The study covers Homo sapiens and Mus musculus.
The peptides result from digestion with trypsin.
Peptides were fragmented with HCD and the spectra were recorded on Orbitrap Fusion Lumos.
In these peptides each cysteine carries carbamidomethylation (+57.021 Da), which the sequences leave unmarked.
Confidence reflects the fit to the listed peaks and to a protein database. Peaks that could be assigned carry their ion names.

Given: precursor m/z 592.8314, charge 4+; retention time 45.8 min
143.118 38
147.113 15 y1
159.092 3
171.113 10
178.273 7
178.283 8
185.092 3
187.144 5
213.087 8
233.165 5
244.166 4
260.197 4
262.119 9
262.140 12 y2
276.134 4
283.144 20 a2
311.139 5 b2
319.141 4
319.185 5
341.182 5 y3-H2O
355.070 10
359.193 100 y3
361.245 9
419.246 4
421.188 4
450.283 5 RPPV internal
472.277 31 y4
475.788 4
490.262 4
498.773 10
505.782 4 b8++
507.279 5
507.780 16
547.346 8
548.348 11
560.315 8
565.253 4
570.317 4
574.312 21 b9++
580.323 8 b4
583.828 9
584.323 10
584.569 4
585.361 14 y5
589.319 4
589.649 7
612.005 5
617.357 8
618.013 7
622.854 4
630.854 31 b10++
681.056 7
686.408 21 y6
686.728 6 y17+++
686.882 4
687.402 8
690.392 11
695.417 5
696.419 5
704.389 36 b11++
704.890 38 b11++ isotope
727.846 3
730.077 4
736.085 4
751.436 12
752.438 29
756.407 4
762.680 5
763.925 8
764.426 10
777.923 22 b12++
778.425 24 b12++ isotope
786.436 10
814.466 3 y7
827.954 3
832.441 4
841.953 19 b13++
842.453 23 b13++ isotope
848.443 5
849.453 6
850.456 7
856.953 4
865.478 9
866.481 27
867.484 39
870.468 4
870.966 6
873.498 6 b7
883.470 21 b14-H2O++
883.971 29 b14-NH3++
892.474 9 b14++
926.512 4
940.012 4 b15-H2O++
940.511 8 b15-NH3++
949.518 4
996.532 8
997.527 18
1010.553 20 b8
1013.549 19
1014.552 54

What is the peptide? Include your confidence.
YFLRPPVHHLFFQTLIPDK
Reliability: 99%
Looks chimeric with: GIFNGFSVTLK (2+, m/z 591.83): 171.113 -> b2 | 260.197 -> y2 | 361.245 -> y3 | 547.346 -> y5 | 751.436 -> y7 | 865.478 -> y8